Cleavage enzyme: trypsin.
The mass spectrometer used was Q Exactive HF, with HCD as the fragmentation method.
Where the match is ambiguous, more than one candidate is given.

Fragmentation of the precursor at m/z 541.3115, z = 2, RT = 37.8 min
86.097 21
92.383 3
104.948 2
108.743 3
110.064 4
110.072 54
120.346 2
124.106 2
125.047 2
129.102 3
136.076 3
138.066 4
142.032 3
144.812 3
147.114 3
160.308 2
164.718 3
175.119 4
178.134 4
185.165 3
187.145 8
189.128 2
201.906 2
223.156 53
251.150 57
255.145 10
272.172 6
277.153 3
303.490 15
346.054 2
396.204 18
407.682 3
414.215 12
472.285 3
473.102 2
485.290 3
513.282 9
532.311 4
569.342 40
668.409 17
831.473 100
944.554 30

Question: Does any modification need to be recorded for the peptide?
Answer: Modifications to report: none.

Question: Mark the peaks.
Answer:
y1: 175.119
y2: 272.172
y4: 472.285
y5: 569.342
y6: 668.409
y7: 831.473
y8: 944.554
b2: 251.150
b3: 414.215
b4: 513.282
y2-NH3: 255.145
b3-H2O: 396.204
a2: 223.156
a4: 485.290
prec-H2O++: 532.311
LY internal: 277.153
Imm-L/I: 86.097
Imm-H: 110.072
Imm-Y: 136.076

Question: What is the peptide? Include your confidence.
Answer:
- HLYVPTVPR - almost certain

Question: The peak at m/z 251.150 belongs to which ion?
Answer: Ion: b2. m/z: 251.150. Corresponds to the first 2 residues (HL), charge 1+.

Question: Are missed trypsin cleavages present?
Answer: No, none.

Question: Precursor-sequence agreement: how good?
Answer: Taking 541.3113 as the calculated m/z, the error equals +0.4 ppm.

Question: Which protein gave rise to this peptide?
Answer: transketolase (Tkt, Q9VHN7), residues 590 to 598.